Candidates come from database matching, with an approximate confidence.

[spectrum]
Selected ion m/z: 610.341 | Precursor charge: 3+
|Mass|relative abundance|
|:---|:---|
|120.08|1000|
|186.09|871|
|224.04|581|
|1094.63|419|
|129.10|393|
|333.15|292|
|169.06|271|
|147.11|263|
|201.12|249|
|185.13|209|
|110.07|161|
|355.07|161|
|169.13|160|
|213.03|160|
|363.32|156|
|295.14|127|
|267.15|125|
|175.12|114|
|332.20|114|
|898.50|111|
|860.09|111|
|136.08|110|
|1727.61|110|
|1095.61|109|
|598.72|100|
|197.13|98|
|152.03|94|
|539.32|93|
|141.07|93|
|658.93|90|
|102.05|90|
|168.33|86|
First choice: GQFFLAAPVLGRPDAAAK
How sure: fairly high, 90%
Competing matches: none close
Chemical formula: C85H133N23O22; Intensity explained: 66%; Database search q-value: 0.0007; Organism: Bacillus subtilis
Annotated peaks:
imm F: 120.08
y(1)-H2O: 129.10
y(1): 147.11
b(2)-NH3: 169.06
PV-CO internal: 169.13
LA internal: 185.13
b(2): 186.09
PV internal: 197.13
y(2)-NH3: 201.12
FF-CO internal: 267.15
FF internal: 295.14
FLA internal: 332.20
b(3): 333.15
y(9): 898.50
y(11): 1094.63

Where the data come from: The origin of the sample is Bacillus subtilis subsp. subtilis str. 168. The sample: strain: 168. Proteolysis: trypsin. Recorded on Q Exactive.